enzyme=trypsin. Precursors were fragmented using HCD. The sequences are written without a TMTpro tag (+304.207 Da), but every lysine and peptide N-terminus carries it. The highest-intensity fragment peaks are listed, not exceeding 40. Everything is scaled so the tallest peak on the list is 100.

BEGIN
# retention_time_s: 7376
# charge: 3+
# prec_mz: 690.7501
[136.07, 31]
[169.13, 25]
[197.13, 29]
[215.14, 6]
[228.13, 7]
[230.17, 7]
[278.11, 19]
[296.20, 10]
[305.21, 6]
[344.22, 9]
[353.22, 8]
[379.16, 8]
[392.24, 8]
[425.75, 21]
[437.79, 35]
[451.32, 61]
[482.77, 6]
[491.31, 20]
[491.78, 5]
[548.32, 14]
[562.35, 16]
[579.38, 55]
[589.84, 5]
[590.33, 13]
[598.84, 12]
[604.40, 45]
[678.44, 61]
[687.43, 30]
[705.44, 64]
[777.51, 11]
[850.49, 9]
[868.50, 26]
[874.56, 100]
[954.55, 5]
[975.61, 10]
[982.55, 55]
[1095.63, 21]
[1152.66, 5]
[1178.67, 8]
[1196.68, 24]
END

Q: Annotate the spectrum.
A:
y5 874.56
b4 705.44
y1 451.32
y3 678.44
b6 982.55
y2 579.38
b3 604.40
y5++ 437.79
imm(Y) 136.07
b4-H2O 687.43
int PV 197.13
b5 868.50
int PV-CO 169.13
b8 1196.68
b7 1095.63
b2 491.31
int YN 278.11
y2-NH3 562.35
y4 777.51
int PVV 296.20
y6 975.61
b5-H2O 850.49
b1 392.24
int TYN 379.16
b8-H2O 1178.67
int NL 228.13
int LT 215.14
whole tag 305.21
a6 954.55

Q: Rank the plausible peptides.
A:
#1 SVLTYNLTPVVQK (0.99)

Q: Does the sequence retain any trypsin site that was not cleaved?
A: Missed cleavages: none.